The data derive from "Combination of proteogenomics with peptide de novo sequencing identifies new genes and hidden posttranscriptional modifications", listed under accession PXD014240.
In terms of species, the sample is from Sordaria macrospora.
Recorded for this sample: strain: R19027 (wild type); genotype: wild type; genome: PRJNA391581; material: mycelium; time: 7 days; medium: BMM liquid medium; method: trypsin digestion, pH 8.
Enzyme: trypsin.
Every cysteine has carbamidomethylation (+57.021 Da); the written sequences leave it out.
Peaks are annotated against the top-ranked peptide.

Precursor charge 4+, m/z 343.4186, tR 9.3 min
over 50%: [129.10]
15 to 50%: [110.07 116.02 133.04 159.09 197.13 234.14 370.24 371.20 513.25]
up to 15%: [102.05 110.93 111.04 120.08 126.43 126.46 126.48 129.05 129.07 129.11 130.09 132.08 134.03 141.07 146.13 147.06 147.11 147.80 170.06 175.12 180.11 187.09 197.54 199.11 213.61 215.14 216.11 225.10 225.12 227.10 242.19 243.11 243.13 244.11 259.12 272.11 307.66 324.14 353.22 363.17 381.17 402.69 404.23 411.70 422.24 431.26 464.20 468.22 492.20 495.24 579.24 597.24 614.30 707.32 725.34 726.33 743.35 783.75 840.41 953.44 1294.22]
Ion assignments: 147.11 = y1; 234.14 = y2; 371.20 = y3; 614.30 = y5; 307.66 = y5²⁺; 743.35 = y6; 840.41 = y7; 243.13 = b2; 129.10 = y1-H2O; 130.09 = y1-NH3; 725.34 = y6-H2O; 363.17 = y6-H2O²⁺; 411.70 = y7-H2O²⁺; 225.12 = b2-H2O; 353.22 = b3-H2O; 513.25 = b4-H2O; 102.05 = a1; 215.14 = a2; 110.07 = immonium H; 133.04 = immonium C(cam); 159.09 = immonium W
Match: ELKCPEGWHSK
Chance of being right: 99%
Chemical formula: C60H91N17O18S
Mass error: +0.3 ppm
Backbone bonds with an ion: 7 of 10
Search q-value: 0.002
Source protein: Uncharacterized protein (SMACR_05197, A0A8S8ZSJ1)
Protein positions: 91-101
Species: Sordaria macrospora
Measured neutral mass: 1369.645 Da
Specificity: one end was not made by the enzyme